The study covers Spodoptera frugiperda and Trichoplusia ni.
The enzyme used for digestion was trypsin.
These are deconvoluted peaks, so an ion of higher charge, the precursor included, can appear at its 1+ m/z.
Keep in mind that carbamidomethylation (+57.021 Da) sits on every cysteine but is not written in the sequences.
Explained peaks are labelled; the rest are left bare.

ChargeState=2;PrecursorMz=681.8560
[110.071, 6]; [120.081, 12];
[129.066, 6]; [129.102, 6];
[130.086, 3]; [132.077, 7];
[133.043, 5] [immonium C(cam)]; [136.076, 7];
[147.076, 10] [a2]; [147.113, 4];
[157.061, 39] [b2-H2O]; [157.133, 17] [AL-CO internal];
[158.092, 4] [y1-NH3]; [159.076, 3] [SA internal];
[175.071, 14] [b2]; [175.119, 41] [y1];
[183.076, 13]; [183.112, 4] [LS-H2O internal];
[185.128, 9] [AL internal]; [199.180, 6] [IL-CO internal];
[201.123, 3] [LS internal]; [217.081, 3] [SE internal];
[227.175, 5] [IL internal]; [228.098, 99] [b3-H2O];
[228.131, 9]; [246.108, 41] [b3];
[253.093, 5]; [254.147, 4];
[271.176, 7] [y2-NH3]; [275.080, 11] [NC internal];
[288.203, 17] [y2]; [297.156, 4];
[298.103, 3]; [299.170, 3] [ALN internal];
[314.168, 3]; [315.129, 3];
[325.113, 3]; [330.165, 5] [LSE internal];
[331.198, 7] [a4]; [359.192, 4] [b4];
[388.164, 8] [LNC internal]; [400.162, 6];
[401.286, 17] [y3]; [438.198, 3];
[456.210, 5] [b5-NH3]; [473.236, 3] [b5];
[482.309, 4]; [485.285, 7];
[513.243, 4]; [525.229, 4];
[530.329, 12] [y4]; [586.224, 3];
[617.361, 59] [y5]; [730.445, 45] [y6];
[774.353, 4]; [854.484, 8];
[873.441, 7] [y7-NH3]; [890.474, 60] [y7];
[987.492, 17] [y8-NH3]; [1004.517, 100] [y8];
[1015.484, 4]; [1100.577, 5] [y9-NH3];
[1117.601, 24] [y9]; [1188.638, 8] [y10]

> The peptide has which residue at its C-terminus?
R, that is, arginine.

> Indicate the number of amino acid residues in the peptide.
12 residues long.

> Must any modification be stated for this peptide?
No, none to report.

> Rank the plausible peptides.
  SSALNCLSEILR (prob. 0.99)

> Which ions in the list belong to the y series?
y1, y2, y3, y4, y5, y6, y7, y8, y9 and y10.

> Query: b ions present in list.
b2, b3, b4 and b5.